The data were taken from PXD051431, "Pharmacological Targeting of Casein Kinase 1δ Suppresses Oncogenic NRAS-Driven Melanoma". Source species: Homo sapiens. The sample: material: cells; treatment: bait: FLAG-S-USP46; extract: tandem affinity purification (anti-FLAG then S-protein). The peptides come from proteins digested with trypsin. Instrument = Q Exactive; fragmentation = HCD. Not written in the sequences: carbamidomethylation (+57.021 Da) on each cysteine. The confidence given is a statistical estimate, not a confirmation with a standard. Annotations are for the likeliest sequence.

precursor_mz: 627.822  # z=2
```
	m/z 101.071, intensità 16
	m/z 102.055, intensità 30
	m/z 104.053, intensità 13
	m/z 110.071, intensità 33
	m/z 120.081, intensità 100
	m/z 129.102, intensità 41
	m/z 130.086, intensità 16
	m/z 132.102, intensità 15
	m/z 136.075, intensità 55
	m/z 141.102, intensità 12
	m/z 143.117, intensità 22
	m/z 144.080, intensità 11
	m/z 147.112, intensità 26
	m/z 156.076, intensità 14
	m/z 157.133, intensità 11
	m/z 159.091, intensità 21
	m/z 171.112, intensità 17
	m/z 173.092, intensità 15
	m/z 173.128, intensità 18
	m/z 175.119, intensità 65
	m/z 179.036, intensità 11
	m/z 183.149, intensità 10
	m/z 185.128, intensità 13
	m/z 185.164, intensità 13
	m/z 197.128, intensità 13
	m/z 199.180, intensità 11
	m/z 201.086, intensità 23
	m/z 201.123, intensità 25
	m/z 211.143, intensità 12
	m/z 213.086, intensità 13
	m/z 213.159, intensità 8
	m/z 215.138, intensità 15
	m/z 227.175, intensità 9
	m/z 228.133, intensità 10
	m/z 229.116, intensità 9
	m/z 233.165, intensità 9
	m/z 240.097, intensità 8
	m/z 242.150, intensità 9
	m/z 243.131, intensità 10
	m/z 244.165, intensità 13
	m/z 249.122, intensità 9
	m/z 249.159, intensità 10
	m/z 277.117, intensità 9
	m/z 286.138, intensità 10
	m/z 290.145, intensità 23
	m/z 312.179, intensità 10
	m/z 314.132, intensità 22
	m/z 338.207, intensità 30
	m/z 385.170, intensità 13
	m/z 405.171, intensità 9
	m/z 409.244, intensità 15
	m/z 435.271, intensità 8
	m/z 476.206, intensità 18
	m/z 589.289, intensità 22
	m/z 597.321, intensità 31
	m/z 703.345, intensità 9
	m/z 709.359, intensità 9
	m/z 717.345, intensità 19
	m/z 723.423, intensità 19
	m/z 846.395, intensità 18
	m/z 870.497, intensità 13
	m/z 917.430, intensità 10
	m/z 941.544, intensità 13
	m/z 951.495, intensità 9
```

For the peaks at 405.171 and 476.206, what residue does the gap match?
The residue mass of alanine (A) is 71.037, which matches the gap of 71.035.

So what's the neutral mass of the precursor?
Using (m/z − 1.00728) × 2, the mass is 1253.629 Da.

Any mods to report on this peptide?
Yes, this peptide has cyclisation to pyroglutamate on the N-terminus.

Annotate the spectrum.
175.119: y1 +R, 290.145: y2 +D, 405.171: y3 +D, 476.206: y4 +A, 589.289: y5 +L, 717.345: y6 +Q, 846.395: y7 +E, 917.430: y8 +A, 338.207: b3 +(pyro)-QLL, 409.244: b4 +A, 197.128: a2, 101.071: Imm-Q, 102.055: Imm-E

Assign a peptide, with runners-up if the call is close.
  (pyro)-QLLAEQLADDR - firm

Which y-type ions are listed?
y1, y2, y3, y4, y5, y6, y7 and y8.

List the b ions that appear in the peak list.
b3 and b4.